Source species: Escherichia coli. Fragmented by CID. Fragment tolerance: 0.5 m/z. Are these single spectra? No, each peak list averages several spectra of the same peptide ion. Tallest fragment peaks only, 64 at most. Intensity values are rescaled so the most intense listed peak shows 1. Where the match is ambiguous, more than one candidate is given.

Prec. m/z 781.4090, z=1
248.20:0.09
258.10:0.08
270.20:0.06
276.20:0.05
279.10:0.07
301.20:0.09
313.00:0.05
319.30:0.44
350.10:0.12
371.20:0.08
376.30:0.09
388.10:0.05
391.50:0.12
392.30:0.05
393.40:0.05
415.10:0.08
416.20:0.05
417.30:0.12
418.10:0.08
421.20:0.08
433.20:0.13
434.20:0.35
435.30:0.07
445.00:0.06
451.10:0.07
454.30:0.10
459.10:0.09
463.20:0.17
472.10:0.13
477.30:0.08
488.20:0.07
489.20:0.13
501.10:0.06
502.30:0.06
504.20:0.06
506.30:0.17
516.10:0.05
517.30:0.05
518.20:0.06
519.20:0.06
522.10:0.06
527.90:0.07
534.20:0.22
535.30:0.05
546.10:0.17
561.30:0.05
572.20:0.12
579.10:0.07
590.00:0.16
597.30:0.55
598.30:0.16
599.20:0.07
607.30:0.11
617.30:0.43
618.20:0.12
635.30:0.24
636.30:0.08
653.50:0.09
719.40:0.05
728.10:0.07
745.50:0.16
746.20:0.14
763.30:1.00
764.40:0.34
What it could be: {"ALYDATK": 0.99}
Mods: none; Molecular formula: C35H56N8O12; Intensity explained: 51%; Bond coverage: 5 of 6; Protein match: AMP nucleosidase (amn, P0AE12); Location: 350-356; Organism: Escherichia coli; Order taken from the database: A1-L2
Fragment matches:
y2: 248.20
y3: 319.30
y4: 434.20
y5: 597.30
b4: 463.20
b5: 534.20
b6: 635.30
y3-H2O: 301.20
b6-H2O: 617.30
a5: 506.30
a6: 607.30
precursor-H2O: 763.30
y4 isotope: 435.30
b5 isotope: 535.30
y5 isotope: 598.30
b6-H2O isotope: 618.20
b6 isotope: 636.30